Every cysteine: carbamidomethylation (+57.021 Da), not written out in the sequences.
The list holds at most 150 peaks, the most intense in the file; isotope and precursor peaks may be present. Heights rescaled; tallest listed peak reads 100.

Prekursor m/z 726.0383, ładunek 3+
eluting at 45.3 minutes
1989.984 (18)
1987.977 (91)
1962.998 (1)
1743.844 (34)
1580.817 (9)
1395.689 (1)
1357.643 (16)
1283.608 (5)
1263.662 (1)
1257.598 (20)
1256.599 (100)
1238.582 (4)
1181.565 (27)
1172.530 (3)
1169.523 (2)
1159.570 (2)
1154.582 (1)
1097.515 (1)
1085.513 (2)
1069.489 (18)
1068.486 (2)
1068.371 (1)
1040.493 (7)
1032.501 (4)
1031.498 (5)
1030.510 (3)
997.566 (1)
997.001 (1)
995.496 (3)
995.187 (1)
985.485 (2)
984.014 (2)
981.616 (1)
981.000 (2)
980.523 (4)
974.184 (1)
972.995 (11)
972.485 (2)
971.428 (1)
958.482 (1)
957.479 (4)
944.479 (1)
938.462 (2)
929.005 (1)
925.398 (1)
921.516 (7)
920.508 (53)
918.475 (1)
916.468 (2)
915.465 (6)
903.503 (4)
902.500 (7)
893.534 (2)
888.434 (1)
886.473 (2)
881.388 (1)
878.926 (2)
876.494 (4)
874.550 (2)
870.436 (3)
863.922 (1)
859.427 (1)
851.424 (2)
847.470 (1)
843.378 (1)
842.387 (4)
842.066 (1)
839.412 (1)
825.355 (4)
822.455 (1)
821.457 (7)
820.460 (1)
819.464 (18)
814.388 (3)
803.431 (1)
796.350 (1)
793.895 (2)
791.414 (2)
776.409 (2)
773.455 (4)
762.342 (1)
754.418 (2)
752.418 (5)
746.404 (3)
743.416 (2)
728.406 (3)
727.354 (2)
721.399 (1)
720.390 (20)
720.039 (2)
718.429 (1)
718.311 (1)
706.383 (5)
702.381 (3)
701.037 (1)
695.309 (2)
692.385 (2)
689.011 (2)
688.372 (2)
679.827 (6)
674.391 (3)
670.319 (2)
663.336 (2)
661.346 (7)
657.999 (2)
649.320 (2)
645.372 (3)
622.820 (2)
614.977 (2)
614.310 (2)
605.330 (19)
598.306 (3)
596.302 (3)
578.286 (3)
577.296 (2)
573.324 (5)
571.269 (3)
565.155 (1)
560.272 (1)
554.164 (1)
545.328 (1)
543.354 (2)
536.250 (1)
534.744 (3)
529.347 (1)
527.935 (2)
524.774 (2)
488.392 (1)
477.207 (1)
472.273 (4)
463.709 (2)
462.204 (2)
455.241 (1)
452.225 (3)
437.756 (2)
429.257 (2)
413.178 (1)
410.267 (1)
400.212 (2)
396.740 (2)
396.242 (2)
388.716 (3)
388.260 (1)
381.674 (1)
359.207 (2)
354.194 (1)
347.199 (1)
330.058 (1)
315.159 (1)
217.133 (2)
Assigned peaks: 455.241 = b_4-NH3 | 472.273 = b_4 | 545.328 = a_5 | 571.269 = y_9-H2O++ | 573.324 = b_5 | 596.302 = y_5 | 670.319 = y_11-H2O++ | 702.381 = b_6-H2O | 720.039 = precursor-H2O+++ | 720.390 = b_6 | 721.399 = b_6 isotope | 752.418 = y_6 | 793.895 = y_13-NH3++ | 819.464 = b_7 | 820.460 = b_7 isotope | 863.922 = b_14-NH3++ | 902.500 = b_8-H2O | 903.503 = b_8-H2O isotope | 915.465 = y_7 | 916.468 = y_7 isotope | 920.508 = b_8 | 921.516 = b_8 isotope | 972.485 = y_16-H2O++ | 985.485 = b_16-H2O++ | 1030.510 = y_8 | 1238.582 = y_10-H2O | 1256.599 = y_10 | 1257.598 = y_10 isotope | 1357.643 = y_11 | 1580.817 = b_13 | 1743.844 = b_14 | 1987.977 = b_16
What it could be:
1. TIKETFVTPEDYRYPFLG, very strong, 99%
Modified residues: none | Formula: C103H150N22O30 | Theoretical neutral mass: 2175.0888 Da | Precursor mass error: +2.0 ppm | Share of listed intensity explained: 57% | Order not fixed by the main ion series: T1-E4, P9-E10, P15-F16, L17-G18

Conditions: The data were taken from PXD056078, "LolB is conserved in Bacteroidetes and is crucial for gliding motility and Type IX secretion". Material from Flavobacterium johnsoniae was analysed. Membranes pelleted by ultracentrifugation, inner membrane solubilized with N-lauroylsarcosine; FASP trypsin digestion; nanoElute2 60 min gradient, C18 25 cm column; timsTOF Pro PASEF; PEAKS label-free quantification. Enzyme used for proteolysis: trypsin. Source instrument: timsTOF Pro.